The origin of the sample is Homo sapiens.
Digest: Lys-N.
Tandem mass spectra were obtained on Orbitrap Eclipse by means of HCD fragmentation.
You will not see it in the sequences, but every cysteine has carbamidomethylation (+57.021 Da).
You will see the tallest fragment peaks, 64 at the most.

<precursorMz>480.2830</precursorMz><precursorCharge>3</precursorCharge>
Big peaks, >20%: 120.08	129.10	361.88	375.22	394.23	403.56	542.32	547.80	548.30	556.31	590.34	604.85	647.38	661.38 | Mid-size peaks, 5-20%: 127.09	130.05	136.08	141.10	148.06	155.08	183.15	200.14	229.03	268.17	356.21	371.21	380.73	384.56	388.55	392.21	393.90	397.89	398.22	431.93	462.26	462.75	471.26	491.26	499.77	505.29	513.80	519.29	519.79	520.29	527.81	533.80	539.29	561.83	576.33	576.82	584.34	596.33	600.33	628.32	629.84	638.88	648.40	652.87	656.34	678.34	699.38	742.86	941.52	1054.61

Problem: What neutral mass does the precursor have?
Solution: The m/z less the proton mass (1.00728), all multiplied by 3, is 1437.827 Da.

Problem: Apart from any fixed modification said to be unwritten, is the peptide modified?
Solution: No.

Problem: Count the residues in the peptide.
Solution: Its length is 13 residues.

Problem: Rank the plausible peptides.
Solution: KRAVEDKNIGPLV
Estimated confidence: confident

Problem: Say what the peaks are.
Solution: 268.17 internal IGP, 462.26 b8-H2O++, 462.75 b8-NH3++, 471.26 b8++, 519.29 b9-NH3++, 519.79 b9-NH3++ 13C, 527.81 b9++, 533.80 y10-NH3++, 547.80 b10-NH3++, 556.31 b10++, 584.34 b5, 596.33 b11-NH3++, 604.85 b11++, 652.87 b12-NH3++, 661.38 b12++, 699.38 b6, 941.52 b8, 1054.61 b9

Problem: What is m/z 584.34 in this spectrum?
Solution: Peak at m/z 584.34, assigned b5: the first 5 residues (KRAVE), charge 1+.

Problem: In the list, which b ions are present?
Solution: b5, b6, b8, b9, b10, b11 and b12.